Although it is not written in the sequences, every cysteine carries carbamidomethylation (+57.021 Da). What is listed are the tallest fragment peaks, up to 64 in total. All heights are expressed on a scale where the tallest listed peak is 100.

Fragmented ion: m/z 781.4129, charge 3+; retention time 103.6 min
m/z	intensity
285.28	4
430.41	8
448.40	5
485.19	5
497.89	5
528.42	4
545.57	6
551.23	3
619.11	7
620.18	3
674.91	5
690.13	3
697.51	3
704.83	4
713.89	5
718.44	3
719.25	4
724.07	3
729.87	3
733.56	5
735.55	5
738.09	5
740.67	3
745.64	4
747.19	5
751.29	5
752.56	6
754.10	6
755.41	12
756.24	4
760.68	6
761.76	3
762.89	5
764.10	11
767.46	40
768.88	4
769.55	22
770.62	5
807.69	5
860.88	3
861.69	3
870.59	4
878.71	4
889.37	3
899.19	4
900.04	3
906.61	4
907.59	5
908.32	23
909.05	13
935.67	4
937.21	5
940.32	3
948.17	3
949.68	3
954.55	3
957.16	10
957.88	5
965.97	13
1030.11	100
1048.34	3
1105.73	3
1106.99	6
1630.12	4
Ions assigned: 285.28 b2; 430.41 y4; 545.57 y5; 908.32 y17++; 957.16 b18++; 965.97 y18++
Proposed peptide: [+43.0058]-LKGADPEDVITGAFKVLDPEGK
How sure: 25%
Also possible: LK[+43.0058]GADPEDVITGAFKVLDPEGK (confidence 10%); another sequence or form (confidence 65%)

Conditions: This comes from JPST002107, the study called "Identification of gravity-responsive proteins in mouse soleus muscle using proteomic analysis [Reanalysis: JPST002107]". Sampled organism(s): Mus musculus. Sample conditions: strain: C57BL/6J; material: soleus muscle; treatment: hypergravity. The sample was digested using trypsin. The mass spectrometer used for acquisition was LTQ Orbitrap Elite. Low-resolution MS/MS; allow 0.5 m/z on fragment masses.